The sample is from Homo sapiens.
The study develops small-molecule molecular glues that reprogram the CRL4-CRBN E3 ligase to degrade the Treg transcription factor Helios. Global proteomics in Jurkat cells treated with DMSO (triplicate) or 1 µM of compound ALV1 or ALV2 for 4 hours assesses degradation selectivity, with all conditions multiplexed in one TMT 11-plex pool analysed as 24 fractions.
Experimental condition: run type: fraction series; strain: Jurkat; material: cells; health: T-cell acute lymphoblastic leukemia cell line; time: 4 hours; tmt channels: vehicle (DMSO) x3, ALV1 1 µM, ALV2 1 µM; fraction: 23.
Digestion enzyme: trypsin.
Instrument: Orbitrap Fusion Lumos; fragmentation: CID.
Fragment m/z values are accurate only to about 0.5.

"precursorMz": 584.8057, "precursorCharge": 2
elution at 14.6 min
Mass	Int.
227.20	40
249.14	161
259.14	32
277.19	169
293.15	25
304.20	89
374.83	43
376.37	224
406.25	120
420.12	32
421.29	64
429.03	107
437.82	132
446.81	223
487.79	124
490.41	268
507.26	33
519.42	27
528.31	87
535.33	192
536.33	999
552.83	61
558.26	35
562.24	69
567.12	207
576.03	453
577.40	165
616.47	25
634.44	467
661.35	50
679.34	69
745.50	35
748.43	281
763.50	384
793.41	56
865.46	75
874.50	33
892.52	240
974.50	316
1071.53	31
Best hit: LYEEGSNK(tmt)
Confidence: 0.99
Modifications: a TMT 6/10/11-plex tag on K8 | Molecular formula: C48[13C]4H82N11[15N]O18 | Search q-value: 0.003 | Source protein: Proteasome subunit alpha type-3 (PSMA3, P25788) | Residues the ladder does not order: none
Annotation:
mz,ion
249.14,a2
259.14,b2-H2O
277.19,b2
376.37,y1
406.25,b3
437.82,y6-H2O 2+
446.81,y6 2+
490.41,y2
507.26,a4
519.42,y7-H2O 2+
528.31,y7 2+
535.33,b4
576.03,parent-H2O 2+
577.40,y3
616.47,y4-H2O
634.44,y4
661.35,b6-H2O
679.34,b6
745.50,y5-H2O
763.50,y5
793.41,b7
874.50,y6-H2O
892.52,y6